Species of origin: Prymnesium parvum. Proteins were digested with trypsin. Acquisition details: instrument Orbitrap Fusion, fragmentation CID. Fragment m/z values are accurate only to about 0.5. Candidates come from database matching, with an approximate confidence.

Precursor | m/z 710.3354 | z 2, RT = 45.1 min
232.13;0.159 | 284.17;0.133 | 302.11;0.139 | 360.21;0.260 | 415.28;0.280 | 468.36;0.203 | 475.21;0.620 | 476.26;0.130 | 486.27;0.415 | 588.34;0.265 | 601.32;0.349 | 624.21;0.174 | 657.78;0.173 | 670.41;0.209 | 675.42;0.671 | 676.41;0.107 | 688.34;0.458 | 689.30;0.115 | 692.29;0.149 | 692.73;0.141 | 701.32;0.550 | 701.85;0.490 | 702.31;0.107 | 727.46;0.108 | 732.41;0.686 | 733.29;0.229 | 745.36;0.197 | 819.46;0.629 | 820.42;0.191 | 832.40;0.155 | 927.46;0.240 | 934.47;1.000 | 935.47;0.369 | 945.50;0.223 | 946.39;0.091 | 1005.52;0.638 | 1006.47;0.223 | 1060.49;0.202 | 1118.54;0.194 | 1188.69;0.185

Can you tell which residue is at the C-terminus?
Arginine (R).

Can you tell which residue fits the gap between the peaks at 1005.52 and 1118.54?
The residue matching the gap of 113.02 is leucine or isoleucine (L/I), residue mass 113.08.

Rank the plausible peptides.
ATELADSGSLDQGR
ID confidence: 0.99
Not ruled out: n/a

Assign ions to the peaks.
* 232.13 = y(2)
* 284.17 = b(3)-H2O
* 302.11 = b(3)
* 360.21 = y(3)
* 415.28 = b(4)
* 468.36 = b(5)-H2O
* 475.21 = y(4)
* 476.26 = y(4) isotope
* 486.27 = b(5)
* 588.34 = y(5)
* 601.32 = b(6)
* 670.41 = b(7)-H2O
* 675.42 = y(6)
* 676.41 = y(6) isotope
* 688.34 = b(7)
* 689.30 = b(7) isotope
* 701.32 = precursor-H2O 2+
* 732.41 = y(7)
* 733.29 = y(7) isotope
* 745.36 = b(8)
* 819.46 = y(8)
* 820.42 = y(8) isotope
* 832.40 = b(9)
* 927.46 = b(10)-H2O
* 934.47 = y(9)
* 935.47 = y(9) isotope
* 945.50 = b(10)
* 946.39 = b(10) isotope
* 1005.52 = y(10)
* 1006.47 = y(10) isotope
* 1060.49 = b(11)
* 1118.54 = y(11)
* 1188.69 = b(12)

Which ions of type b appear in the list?
b3, b4, b5, b6, b7, b8, b9, b10, b11 and b12.